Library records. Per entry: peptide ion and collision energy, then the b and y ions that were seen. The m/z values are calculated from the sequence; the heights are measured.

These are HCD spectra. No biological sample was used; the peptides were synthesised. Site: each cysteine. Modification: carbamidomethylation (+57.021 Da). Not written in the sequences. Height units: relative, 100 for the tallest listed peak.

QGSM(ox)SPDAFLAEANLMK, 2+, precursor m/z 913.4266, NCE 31
147.1128 42 y1+
186.0873 31 b2+
273.1194 18 b3+
278.1533 28 y2+
391.2374 17 y3+
420.1548 4 b4+
445.2442 1 y8++
505.2803 25 y4+
507.1868 8 b5+
576.3174 72 y5+
660.3369 14 y12++
703.8528 1 y13++
705.3600 36 y6+
776.3971 58 y7+
790.3036 3 b8+
849.3973 19 y16++
889.4811 39 y8+
937.3720 12 b9+
1036.5496 62 y9+
1050.4561 5 b10+
1107.5867 26 y10+
1121.4932 2 b11+
1222.6136 19 y11+
1250.5358 2 b12+
1319.6664 100 y12+
1321.5729 3 b13+
1406.6985 19 y13+
1435.6158 3 b14+
1553.7339 1 y14+
1679.7404 1 b16+

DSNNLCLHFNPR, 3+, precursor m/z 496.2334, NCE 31
175.1190 14 y1+
193.6110 1 y3++
203.0663 51 b2+
267.1452 1 y4++
272.1717 48 y2+
317.1092 7 b3+
335.6746 73 y5++
386.2146 43 y3+
392.2166 49 y6++
431.1521 8 b4+
472.2320 100 y7++
528.7740 61 y8++
533.2831 95 y4+
544.2361 3 b5+
585.7955 47 y9++
608.2642 1 b10++
642.8170 36 y10++
670.3420 98 y5+
686.3329 4 y11++
783.4260 46 y6+
943.4567 39 y7+
1056.5408 9 y8+
1101.4781 1 b9+
1170.5836 1 y9+

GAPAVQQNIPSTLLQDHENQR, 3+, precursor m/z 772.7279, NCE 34
129.0659 3 b2+
175.1190 15 y1+
226.1186 23 b3+
297.1557 33 b4+
303.1775 5 y2+
342.1646 6 y5++
396.2242 29 b5+
417.2205 9 y3+
463.7074 3 y7++
520.2494 6 y8++
524.2827 8 b6+
546.2631 13 y4+
576.7914 5 y9++
627.3153 6 y10++
670.8313 4 y11++
683.3220 45 y5+
719.3577 81 y12++
775.8997 11 y13++
798.3489 29 y6+
832.9212 8 y14++
879.4683 2 b9+
896.9504 4 y15++
926.4075 34 y7+
960.9797 6 y16++
1010.5140 3 y17++
1039.4916 27 y8+
1046.0325 4 y18++
1152.5756 13 y9+
1253.6233 6 y10+
1340.6553 9 y11+
1437.7081 100 y12+
1550.7921 4 y13+
1664.8351 5 y14+

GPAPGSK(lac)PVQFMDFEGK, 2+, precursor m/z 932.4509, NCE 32
147.1128 15 y1+
155.0815 60 b2+
204.1343 43 y2+
226.1186 23 b3+
323.1714 4 b4+
333.1768 18 y3+
380.1928 4 b5+
467.2249 5 b6+
480.2453 27 y4+
496.2640 1 b10++
595.2722 10 y5+
599.2841 5 y10++
667.3409 7 b7+
699.3421 10 y11++
726.3127 10 y6+
819.8953 96 y14++
863.4622 1 b9+
873.3811 15 y7+
903.9402 1 y16++
1001.4397 16 y8+
1100.5081 6 y9+
1138.5891 1 b11+
1197.5609 100 y10+
1384.6566 1 b13+
1397.6770 8 y11+
1484.7090 6 y12+
1541.7305 8 y13+
1638.7832 8 y14+
1660.7676 1 b15+
1709.8203 3 y15+

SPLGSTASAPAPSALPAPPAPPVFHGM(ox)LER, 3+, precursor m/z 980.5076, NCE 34
175.1190 43 y1+
185.0921 17 b2+
298.1761 11 b3+
355.1976 12 b4+
417.2456 7 y3+
599.8055 33 y10++
614.3144 9 b7+
732.3768 100 y13++
772.3835 28 b9+
940.4734 32 b11+
1195.5953 10 b14+
1198.6038 40 y10+
1366.6936 21 y12+
1463.7463 31 y13+
1631.8363 13 y15+

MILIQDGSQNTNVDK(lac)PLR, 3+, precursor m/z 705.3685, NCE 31
175.1190 34 y1+
245.1318 100 b2+
288.2030 26 y2+
293.1896 3 y4++
358.2159 85 b3+
385.2558 71 y3+
400.2372 6 y6++
471.3000 27 b4+
507.7826 2 y8++
585.3719 74 y4+
599.3585 4 b5+
700.3988 85 y5+
771.4069 4 b7+
799.4672 44 y6+
822.4028 7 y14++
913.5101 51 y7+
935.4869 2 y16++
986.4976 5 b9+
1014.5579 24 y8+
1100.5405 3 b10+
1128.6007 12 y9+
1201.5881 3 b11+
1256.6593 1 y10+
1315.6311 1 b12+
1343.6914 1 y11+
1529.7264 1 b14+

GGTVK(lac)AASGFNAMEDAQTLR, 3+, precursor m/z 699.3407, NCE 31
115.0502 1 b2+
175.1190 100 y1+
216.0979 30 b3+
258.1448 5 b5++
288.2030 40 y2+
315.1663 14 b4+
329.1819 36 b7++
389.2507 16 y3+
515.2824 21 b5+
517.3093 12 y4+
586.3195 9 b6+
588.3464 33 y5+
657.3566 5 b7+
703.3734 55 y6+
744.3887 4 b8+
801.4101 7 b9+
832.4159 66 y7+
891.4280 12 y16++
963.4564 48 y8+
991.4860 8 y18++
1034.4935 9 y9+
1133.5586 14 b12+